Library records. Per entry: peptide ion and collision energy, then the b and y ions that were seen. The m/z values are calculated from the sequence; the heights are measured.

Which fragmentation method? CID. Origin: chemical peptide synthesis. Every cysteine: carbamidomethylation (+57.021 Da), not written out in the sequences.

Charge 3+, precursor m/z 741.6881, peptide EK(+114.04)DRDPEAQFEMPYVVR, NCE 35
244.111 [1] b(3)(2+)
274.187 [3] y(2)
317.190 [4] y(5)(2+)
322.162 [2] b(4)(2+)
372.188 [2] b(2)
373.256 [3] y(3)
382.710 [4] y(6)(2+)
428.201 [1] b(6)(2+)
447.231 [1] y(7)(2+)
487.215 [2] b(3)
492.723 [4] b(7)(2+)
520.765 [5] y(8)(2+)
528.241 [12] b(8)(2+)
536.319 [8] y(4)
584.795 [11] y(9)(2+)
592.271 [31] b(9)(2+)
620.313 [7] y(10)(2+)
633.372 [100] y(5)
643.316 [8] b(4)
665.805 [39] b(10)(2+)
684.834 [14] y(11)(2+)
730.326 [60] b(11)(2+)
733.361 [22] y(12)(2+)
758.343 [13] b(5)
764.412 [57] y(6)
790.874 [3] y(13)(2+)
795.846 [30] b(12)(2+)
844.373 [3] b(13)(2+)
855.396 [4] b(6)
868.925 [3] y(14)(2+)
893.455 [59] y(7)
925.904 [4] b(14)(2+)
926.438 [12] y(15)(2+)
975.439 [8] b(15)(2+)
984.438 [8] b(7)
1024.973 [4] b(16)(2+)
1040.523 [48] y(8)
1055.475 [9] b(8)
1168.582 [7] y(9)
1183.534 [6] b(9)
1239.619 [3] y(10)

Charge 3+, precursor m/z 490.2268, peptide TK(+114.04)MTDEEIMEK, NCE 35
147.113 [6] y(1)
172.600 [1] b(2)(2+)
260.644 [13] y(4)(2+)
276.155 [16] y(2)
288.644 [4] b(4)(2+)
325.165 [5] y(5)(2+)
344.193 [27] b(2)
346.158 [29] b(5)(2+)
389.686 [15] y(6)(2+)
407.196 [81] y(3)
410.679 [39] b(6)(2+)
447.200 [18] y(7)(2+)
475.233 [100] b(3)
497.724 [4] y(8)(2+)
520.280 [79] y(4)
531.742 [33] b(8)(2+)
563.244 [41] y(9)(2+)
576.281 [16] b(4)
597.262 [22] b(9)(2+)
649.323 [43] y(5)
661.784 [21] b(10)(2+)
684.313 [6] y(10)(2+)
691.308 [24] b(5)
778.365 [16] y(6)
820.351 [11] b(6)
893.392 [2] y(7)
949.393 [18] b(7)
1062.477 [1] b(8)

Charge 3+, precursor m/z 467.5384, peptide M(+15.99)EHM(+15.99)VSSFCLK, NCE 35
260.197 [3] y(2)
277.085 [5] b(2)
281.093 [5] b(4)(2+)
284.152 [19] y(4)(2+)
327.668 [19] y(5)(2+)
330.628 [46] b(5)(2+)
371.184 [11] y(6)(2+)
374.144 [70] b(6)(2+)
414.144 [8] b(3)
417.660 [11] b(7)(2+)
420.228 [19] y(3)
491.194 [5] b(8)(2+)
494.236 [8] y(8)(2+)
561.180 [8] b(4)
562.765 [11] y(9)(2+)
567.296 [49] y(4)
571.209 [3] b(9)(2+)
627.751 [11] b(10)(2+)
654.328 [100] y(5)
660.248 [19] b(5)
741.360 [46] y(6)
747.280 [5] b(6)

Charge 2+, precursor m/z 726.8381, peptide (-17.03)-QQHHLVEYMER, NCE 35
240.098 [6] b(2)
304.162 [4] y(2)
314.154 [1] b(5)(2+)
377.157 [35] b(3)
428.209 [2] b(7)(2+)
435.202 [7] y(3)
470.234 [4] y(7)(2+)
509.741 [3] b(8)(2+)
514.216 [62] b(4)
538.763 [27] y(8)(2+)
575.261 [1] b(9)(2+)
598.265 [57] y(4)
607.293 [43] y(9)(2+)
627.300 [81] b(5)
639.782 [3] b(10)(2+)
671.322 [4] y(10)(2+)
826.376 [100] y(6)
855.411 [29] b(7)
939.460 [98] y(7)
1018.474 [8] b(8)
1076.519 [58] y(8)
1149.515 [4] b(9)
1213.578 [3] y(9)
1278.557 [9] b(10)